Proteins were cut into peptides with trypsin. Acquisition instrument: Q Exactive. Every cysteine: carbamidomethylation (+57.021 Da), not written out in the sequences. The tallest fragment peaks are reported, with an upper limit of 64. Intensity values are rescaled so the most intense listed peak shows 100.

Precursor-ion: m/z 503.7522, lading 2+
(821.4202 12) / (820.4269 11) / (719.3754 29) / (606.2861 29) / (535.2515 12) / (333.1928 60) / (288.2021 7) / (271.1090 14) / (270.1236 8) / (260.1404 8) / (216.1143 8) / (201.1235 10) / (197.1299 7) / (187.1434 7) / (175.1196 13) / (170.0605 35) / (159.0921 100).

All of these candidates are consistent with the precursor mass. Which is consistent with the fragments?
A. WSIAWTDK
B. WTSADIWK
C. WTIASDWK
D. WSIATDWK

Choose C, WTIASDWK. In terms of matched b and y ions, the counts are 1 for A, 3 for B, 5 for C and 2 for D.

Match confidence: 0.99
Explained peaks: imm(W) at 159.0921, a2+ at 260.1404, b2-H2O+ at 270.1236, y2+ at 333.1928, y4+ at 535.2515, y5+ at 606.2861, y6+ at 719.3754, y7+ at 820.4269